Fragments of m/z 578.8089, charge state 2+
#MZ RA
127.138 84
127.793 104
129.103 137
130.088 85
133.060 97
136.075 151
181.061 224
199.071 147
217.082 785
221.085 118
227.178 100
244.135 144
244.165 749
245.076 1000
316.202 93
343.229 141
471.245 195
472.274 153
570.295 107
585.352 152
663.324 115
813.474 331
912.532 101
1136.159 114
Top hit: DEVDILEVPK, 99%
Modifications: none
Mass error: +0.8 ppm
Cleavages seen: 6 of 9
Precursor neutral mass: 1155.603 Da
Fragment assignments: 245.076 -> b2, 217.082 -> a2, 244.165 -> y2, 813.474 -> y7, 471.245 -> internal DILE, 472.274 -> y4, 585.352 -> y5, 343.229 -> y3, 129.103 -> y1-H2O, 570.295 -> prec-NH3 2+, 912.532 -> y8, 130.088 -> y1-NH3

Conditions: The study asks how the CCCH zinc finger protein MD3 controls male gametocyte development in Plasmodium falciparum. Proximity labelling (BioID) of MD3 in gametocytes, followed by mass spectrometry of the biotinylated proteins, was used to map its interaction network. Cleaved with trypsin. The fragments were produced by HCD.